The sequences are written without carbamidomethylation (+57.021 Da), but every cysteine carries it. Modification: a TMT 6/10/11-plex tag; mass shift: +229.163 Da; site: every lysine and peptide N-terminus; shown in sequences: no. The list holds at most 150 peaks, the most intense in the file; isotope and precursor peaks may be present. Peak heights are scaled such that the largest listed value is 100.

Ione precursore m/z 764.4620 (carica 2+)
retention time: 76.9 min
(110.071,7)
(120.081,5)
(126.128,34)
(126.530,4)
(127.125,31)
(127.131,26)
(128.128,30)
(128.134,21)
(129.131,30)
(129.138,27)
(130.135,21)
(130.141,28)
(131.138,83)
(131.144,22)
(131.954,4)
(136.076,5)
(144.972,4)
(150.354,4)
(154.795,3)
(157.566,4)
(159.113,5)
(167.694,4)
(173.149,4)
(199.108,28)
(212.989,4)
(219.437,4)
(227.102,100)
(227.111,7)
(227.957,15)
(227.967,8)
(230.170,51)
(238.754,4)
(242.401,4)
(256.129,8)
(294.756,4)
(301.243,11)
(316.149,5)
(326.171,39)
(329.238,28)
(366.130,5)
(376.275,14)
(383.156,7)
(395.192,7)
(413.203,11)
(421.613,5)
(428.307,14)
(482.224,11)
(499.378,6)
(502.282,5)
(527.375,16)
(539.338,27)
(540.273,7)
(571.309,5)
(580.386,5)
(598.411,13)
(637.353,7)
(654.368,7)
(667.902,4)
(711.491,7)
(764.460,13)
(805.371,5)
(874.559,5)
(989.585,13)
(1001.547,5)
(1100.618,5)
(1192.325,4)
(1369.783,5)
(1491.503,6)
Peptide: VVVALYDYK
Estimated probability: 0.99
PTMs: only the fixed ones; Chemical formula: C68[13C]8H120N12[15N]2O18; Calculated monoisotopic mass: 1526.9114 Da; Explained intensity: 61%; Cleavages seen: 8 of 8; Taxon: Drosophila melanogaster; Residues whose order the peaks leave open: none
Ion assignments:
376.28  y1
539.34  y2
654.37  y3
1001.55  y6
1100.62  y7
329.24  b1
428.31  b2
527.38  b3
598.41  b4
711.49  b5
874.56  b6
989.59  b7
301.24  a1
499.38  a3
764.46  precursor^2+
136.08  immonium Y
230.17  cleaved tag
126.13  tag reporter
127.13  tag reporter
127.13  tag reporter
128.13  tag reporter
128.13  tag reporter
129.13  tag reporter
129.14  tag reporter
130.14  tag reporter
130.14  tag reporter
131.14  tag reporter
131.14  tag reporter

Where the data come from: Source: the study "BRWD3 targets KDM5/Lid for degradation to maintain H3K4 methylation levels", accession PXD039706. The sample was prepared from Drosophila melanogaster. Sample conditions: material: embryos; time: 18-24 h after egg laying; extract: anti-HA immunoprecipitation; mixed conditions: BRWD3-HA IP and Oregon-R control IP, 3 replicates each. Cleavage enzyme: trypsin. For these measurements the instrument was Orbitrap Fusion and fragmentation was done by HCD.